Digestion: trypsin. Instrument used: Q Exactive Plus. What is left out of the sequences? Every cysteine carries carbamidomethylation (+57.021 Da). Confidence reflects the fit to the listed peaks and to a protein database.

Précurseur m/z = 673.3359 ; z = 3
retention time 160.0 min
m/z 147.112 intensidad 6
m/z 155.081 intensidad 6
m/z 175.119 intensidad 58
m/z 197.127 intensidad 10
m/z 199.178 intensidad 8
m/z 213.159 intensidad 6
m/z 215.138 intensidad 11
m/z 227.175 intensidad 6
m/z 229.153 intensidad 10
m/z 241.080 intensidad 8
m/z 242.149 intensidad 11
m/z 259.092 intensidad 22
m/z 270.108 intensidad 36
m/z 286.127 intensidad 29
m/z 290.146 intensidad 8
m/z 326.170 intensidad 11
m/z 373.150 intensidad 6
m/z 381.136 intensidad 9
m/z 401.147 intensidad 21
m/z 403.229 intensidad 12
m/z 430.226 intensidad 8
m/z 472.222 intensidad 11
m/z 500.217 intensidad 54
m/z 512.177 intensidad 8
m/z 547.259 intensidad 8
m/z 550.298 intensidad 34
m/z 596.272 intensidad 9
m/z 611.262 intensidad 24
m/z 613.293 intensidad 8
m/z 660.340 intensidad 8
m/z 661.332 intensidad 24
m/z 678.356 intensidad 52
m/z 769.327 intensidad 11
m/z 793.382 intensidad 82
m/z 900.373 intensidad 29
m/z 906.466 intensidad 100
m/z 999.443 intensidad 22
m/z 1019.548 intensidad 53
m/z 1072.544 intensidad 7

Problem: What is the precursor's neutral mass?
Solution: The expression (m/z − 1.00728) × 3 evaluates to 2016.986 Da.

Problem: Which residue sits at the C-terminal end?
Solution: Arginine (R)

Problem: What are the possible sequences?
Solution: EEIQPGDMVIIDQFIDR 99%

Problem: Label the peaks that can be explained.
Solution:
155.08	PG internal
175.12	y1
199.18	II-CO internal
213.16	VI internal
227.18	II internal
241.08	b2-H2O
242.15	IQ internal
259.09	b2
270.11	PGD internal
290.15	y2
401.15	PGDM internal
403.23	y3
500.22	PGDMV internal
550.30	y4
660.34	y5-H2O
661.33	y5-NH3
678.36	y5
793.38	y6
900.37	b8
906.47	y7
999.44	b9
1019.55	y8

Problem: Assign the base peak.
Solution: That peak, m/z 906.466, is y7: the last 7 residues (IDQFIDR), charge 1+.

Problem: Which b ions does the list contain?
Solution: b2, b8 and b9.

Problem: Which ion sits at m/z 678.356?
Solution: m/z 678.356 is assigned as y5, that is, the last 5 residues (QFIDR), charge 1+.